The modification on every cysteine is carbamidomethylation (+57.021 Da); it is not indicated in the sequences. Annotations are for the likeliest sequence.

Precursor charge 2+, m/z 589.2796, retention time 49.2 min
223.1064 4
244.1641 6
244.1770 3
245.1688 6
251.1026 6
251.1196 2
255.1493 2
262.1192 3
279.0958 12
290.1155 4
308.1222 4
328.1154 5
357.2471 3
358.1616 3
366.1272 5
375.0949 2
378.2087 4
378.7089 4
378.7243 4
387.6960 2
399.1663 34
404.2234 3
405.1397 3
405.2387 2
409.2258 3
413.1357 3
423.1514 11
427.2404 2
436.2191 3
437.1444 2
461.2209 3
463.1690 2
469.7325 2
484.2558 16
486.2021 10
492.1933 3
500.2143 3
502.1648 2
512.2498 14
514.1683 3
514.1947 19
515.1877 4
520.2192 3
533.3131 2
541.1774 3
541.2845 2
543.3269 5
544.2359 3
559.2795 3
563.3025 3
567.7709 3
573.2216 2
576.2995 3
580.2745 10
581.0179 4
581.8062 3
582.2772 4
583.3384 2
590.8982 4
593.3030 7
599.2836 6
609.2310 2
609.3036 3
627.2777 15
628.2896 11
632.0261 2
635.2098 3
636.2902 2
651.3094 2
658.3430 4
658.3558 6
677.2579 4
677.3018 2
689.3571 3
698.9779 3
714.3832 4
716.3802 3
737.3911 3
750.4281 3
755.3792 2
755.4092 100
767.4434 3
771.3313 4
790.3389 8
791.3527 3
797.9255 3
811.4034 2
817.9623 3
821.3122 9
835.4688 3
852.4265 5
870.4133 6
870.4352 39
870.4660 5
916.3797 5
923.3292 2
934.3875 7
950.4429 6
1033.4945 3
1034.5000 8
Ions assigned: 244.1641 [y2], 290.1155 [b3-H2O], 308.1222 [b3], 328.1154 [int(DPD)], 357.2471 [y3], 366.1272 [int(SYD)], 378.2087 [y6++], 399.1663 [int(PDW)], 405.1397 [b4-H2O], 423.1514 [b4], 512.2498 [int(PDWI)], 514.1947 [int(DPDW)], 543.3269 [y4], 580.2745 [precursor-H2O++], 609.3036 [int(PDWIP)], 658.3558 [y5], 737.3911 [y6-H2O], 755.4092 [y6], 821.3122 [b7], 852.4265 [y7-H2O], 870.4352 [y7], 916.3797 [b8-H2O], 934.3875 [b8], 1033.4945 [y8]
Rank 1: GSYDPDWIPK
Probability correct: 0.99
Chemical formula: C55H76N12O17; Mass error: -0.4 ppm; Intensity explained: 51%; Precursor neutral mass: 1176.545 Da; Stretches of unproven order: G1-S2, P9-K10

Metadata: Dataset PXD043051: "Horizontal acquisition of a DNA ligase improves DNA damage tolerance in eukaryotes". The specimen is from Adineta vaga. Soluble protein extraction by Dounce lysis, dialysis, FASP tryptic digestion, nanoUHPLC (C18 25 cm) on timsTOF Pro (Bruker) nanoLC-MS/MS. Experimental condition: material: whole animal soluble protein extract. Proteins were subjected to digestion with trypsin. Instrument: timsTOF Pro.